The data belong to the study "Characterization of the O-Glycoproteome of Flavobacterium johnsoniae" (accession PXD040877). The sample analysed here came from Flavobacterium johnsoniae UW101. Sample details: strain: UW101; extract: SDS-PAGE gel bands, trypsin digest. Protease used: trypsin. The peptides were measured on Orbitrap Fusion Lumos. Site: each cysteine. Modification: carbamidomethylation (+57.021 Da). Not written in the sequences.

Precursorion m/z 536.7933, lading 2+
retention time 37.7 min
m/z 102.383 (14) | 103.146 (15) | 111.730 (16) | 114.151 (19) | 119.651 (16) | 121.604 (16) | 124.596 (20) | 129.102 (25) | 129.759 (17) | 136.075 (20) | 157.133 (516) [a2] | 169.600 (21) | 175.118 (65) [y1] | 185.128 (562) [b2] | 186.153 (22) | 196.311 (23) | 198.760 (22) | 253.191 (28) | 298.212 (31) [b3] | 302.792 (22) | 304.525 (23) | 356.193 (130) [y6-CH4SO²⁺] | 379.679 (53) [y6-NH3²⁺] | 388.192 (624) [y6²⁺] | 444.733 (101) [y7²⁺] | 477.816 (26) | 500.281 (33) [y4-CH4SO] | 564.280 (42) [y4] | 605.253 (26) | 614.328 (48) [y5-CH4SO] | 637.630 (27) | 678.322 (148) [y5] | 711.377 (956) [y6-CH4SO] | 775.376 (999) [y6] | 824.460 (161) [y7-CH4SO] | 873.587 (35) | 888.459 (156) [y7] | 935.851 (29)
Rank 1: AIIPNM(+15.99)IER [99%]
Theoretical neutral mass: 1071.5747 Da
Precursor error: -2.4 ppm
Intensity explained: 91%
Bonds covered: 5 of 8
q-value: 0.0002
Source protein: Short-chain dehydrogenase/reductase SDR (Fjoh_5037, A5F9T3)
Position in protein: 124-132
Measured neutral mass: 1071.572 Da
Residues the ladder does not order: A1-I2, M6-E8